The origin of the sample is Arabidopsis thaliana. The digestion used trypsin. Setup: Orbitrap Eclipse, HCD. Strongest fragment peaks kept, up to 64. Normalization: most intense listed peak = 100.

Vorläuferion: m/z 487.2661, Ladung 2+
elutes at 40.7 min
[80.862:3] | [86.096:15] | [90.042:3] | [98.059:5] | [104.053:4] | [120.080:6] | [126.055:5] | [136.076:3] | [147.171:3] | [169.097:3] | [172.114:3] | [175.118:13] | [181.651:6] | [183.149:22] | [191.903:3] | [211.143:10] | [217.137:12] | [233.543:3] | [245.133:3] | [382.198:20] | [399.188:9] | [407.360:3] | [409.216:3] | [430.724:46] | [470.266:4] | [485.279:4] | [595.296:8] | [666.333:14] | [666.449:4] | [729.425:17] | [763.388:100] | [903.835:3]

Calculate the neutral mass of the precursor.
Taking the proton mass 1.00728 off the m/z and then multiplying by 2 gives 972.518 Da.

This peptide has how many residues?
Length: 8 residues.

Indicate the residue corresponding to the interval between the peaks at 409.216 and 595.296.
The gap is 186.080, which matches tryptophan (W), residue mass 186.079.

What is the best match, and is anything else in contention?
* LPPAWAYR (99%)

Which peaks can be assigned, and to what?
  86.10 imm. L/I
  136.08 imm. Y
  169.10 int(PA)
  175.12 y1
  183.15 a2
  211.14 b2
  382.20 y6++
  409.22 y3
  430.72 y7++
  595.30 y4
  666.33 y5
  763.39 y6

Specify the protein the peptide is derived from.
Selenoprotein O (AXX17_At5g12450, A0A178U9F5), residues 616 to 623 (shared; other genes: 5).

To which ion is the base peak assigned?
The peak at m/z 763.388 comes from y6, that is, the last 6 residues (PAWAYR), charge 1+.

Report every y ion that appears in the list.
y1, y3, y4, y5, y6 and y7.